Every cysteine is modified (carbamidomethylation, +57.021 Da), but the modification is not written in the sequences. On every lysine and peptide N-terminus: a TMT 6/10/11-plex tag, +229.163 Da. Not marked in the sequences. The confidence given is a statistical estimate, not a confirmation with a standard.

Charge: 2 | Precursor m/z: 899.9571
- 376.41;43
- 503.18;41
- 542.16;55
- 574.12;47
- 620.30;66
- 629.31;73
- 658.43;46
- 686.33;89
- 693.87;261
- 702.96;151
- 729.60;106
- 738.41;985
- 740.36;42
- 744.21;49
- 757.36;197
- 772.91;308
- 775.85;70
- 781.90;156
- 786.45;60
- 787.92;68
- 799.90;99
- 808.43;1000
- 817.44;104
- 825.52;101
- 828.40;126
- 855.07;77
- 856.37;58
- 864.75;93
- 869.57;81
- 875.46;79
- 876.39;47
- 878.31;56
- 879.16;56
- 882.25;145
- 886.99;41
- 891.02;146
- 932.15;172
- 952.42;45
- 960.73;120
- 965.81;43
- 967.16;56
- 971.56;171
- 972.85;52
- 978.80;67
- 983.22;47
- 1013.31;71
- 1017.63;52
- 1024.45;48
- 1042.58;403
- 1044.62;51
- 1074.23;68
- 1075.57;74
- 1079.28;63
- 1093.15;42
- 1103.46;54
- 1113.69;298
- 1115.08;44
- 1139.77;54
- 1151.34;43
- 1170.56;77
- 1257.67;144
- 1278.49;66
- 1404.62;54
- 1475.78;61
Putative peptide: LSDLQNAAAGSFASAF (high)
Mods: only the fixed ones; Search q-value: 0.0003; Protein: Mitochondrial ornithine transporter 1 (Slc25a15, A0A0G2K309); Protein positions: 104-119; Neutral mass: 1797.900 Da
Identified fragments:
* 542.16 = y5
* 629.31 = y6
* 686.33 = y7
* 757.36 = y8
* 828.40 = y9
* 658.43 = b4
* 786.45 = b5
* 971.56 = b7
* 1042.58 = b8
* 1113.69 = b9
* 1170.56 = b10
* 1257.67 = b11
* 1404.62 = b12
* 1475.78 = b13
* 891.02 = precursor-H2O 2+

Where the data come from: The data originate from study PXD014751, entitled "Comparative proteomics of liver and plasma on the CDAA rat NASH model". The sample material stems from Rattus norvegicus. Digest: trypsin. Instrument = Orbitrap Fusion Lumos; fragmentation = CID. Low-resolution MS/MS; allow 0.5 m/z on fragment masses.